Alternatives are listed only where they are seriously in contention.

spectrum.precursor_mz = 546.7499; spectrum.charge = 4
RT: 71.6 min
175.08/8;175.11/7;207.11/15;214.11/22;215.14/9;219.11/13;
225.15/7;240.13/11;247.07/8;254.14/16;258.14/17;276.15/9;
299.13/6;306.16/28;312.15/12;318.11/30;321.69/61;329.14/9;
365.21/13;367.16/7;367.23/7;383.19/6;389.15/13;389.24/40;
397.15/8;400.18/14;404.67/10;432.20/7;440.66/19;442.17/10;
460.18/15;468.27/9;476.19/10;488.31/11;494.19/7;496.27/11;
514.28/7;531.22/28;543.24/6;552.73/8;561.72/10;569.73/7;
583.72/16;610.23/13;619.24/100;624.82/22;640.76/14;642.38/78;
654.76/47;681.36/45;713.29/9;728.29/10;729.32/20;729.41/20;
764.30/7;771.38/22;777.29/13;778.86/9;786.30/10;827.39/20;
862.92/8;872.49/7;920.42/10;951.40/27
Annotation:
642.38	y6
321.69	y6^2
389.24	y3
318.11	int(AMD)
531.22	b6
729.41	y7
827.39	y15^2
729.32	y13^2
258.14	y2-H2O
460.18	b5
365.21	y7^2
389.15	int(AAMD)
488.31	y4
496.27	int(PGVLE)
442.17	b5-H2O
920.42	y17^2
778.86	y14^2
276.15	y2
367.23	int(PGVL)
383.19	int(DAPV)
First choice: AAAMDAPVDLEDAFSPGVLEK + a calcium ion in place of two protons (+37.947 Da) (site open)
ID confidence: 90%
Other contenders: none found
Protein match: Major capsid protein (gp32, A9J7B7); Location: 137-157; Neutral mass: 2182.970 Da

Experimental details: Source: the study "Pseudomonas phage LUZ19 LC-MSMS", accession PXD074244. The sample analysed here came from Pseudomonas phage LUZ19. Protease for the digest: trypsin. The measurements were made on impact II.